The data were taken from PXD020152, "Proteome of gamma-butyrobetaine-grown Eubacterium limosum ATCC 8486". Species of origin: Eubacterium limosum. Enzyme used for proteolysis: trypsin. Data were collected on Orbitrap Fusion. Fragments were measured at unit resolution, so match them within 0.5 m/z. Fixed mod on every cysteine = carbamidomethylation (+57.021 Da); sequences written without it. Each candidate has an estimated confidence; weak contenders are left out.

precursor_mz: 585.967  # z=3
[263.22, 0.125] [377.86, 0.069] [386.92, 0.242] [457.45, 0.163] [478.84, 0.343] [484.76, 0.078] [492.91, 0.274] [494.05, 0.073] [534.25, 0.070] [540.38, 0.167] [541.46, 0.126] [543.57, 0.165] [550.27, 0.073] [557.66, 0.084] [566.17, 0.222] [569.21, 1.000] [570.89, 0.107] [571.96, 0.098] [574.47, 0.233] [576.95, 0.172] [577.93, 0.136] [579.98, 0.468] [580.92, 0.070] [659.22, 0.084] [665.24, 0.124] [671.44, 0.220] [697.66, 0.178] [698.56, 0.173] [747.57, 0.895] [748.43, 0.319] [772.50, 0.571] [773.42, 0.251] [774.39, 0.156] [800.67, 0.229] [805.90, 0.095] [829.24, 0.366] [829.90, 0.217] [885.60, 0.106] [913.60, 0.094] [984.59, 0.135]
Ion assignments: 540.38: y(4) | 671.44: y(5) | 772.50: y(6) | 386.92: y(6)²⁺ | 665.24: y(11)²⁺ | 800.67: y(14)²⁺ | 829.24: y(15)²⁺ | 885.60: b(9) | 984.59: b(10) | 492.91: b(10)²⁺ | 543.57: b(11)²⁺ | 377.86: y(6)-H2O²⁺ | 579.98: precursor-H2O³⁺ | 773.42: y(6) 13C
Peptide: VGGDVLKDTVTMTYEK
Reliability: very strong
Theoretical neutral mass: 1754.8761 Da | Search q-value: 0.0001 | Neutral mass: 1754.879 Da | Residues the ladder does not order: G3-V5, L6-T9, T13-K16